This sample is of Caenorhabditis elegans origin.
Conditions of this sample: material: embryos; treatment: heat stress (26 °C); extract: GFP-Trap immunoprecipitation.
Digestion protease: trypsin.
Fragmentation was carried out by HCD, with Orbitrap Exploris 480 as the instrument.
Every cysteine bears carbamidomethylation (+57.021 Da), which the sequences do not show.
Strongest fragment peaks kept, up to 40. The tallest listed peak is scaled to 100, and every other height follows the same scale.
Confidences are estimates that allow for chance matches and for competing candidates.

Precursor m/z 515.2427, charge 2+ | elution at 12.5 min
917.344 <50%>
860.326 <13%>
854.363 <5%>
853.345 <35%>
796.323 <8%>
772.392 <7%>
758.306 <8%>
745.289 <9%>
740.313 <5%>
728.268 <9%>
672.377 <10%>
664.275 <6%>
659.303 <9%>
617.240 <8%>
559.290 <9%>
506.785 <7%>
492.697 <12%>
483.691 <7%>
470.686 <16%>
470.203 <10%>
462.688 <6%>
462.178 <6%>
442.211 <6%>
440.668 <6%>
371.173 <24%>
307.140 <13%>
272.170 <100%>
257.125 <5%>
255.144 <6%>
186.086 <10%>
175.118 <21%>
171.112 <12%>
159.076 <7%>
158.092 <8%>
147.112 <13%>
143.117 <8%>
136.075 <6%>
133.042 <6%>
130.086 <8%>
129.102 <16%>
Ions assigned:
a1: 133.04
y1-NH3: 158.09
y1: 175.12
y2-NH3: 255.14
y2: 272.17
b3: 371.17
b4: 442.21
y6: 659.30
b7: 758.31
y7: 772.39
Match: CPIANSDPR - 99%
PTMs: only the fixed ones | Chemical formula: C41H68N14O15S | Precursor mass error: -0.1 ppm | Backbone bonds with an ion: 5 of 8 | Source protein: Alpha-catenin-like protein hmp-1 (hmp-1, P90947) | Measured neutral mass: 1028.471 Da | Order taken from the database: C1-P2, N5-D7